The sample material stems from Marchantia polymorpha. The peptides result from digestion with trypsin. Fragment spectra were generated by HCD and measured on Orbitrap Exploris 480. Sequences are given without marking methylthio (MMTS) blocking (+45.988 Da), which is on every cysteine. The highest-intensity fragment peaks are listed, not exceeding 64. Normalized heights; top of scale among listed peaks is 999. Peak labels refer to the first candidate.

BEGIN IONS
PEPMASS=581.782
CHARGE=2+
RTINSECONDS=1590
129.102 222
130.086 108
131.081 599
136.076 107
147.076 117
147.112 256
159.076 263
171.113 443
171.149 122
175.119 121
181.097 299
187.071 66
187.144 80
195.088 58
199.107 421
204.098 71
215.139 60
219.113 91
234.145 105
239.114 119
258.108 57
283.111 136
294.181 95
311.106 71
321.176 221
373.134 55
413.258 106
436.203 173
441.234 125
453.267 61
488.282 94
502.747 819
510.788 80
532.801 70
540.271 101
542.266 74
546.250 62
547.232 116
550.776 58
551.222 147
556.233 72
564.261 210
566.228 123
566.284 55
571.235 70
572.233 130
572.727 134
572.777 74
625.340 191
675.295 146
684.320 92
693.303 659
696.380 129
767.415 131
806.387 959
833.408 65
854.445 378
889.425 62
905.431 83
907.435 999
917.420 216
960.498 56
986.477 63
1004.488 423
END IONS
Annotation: 129.102 y_1-H2O, 130.086 y_1-NH3, 131.081 a_2, 147.112 y_1, 159.076 b_2, 171.113 internal-PT-CO, 181.097 internal-PT-H2O, 187.144 internal-TI-CO, 199.107 internal-PT, 215.139 internal-TI, 234.145 y_2, 258.108 internal-EQ, 321.176 y_3, 373.134 internal-EQD, 436.203 y_4, 441.234 internal-PTIE, 502.747 y_9++, 546.250 y_5-H2O, 547.232 y_5-NH3, 564.261 y_5, 572.777 parent-H2O++, 675.295 y_6-H2O, 684.320 internal-PTIEQD, 693.303 y_6, 806.387 y_7, 889.425 y_8-H2O, 907.435 y_8, 986.477 y_9-H2O, 1004.488 y_9
Matches:
1. SAPTIEQDSSK	0.99
Elemental formula: C47H79N13O21 | Explained intensity: 68% | Bonds covered: 9 of 10 | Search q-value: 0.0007 | Measured neutral mass: 1161.549 Da | Stretches of unproven order: S1-A2
Another precursor seems to contribute: M(ox)YSAAHEAIR (2+, m/z 582.78): 175.119 y_1, 311.106 b_2, 488.282 y_4, 625.340 y_5, 696.380 y_6, 767.415 y_7, 854.445 y_8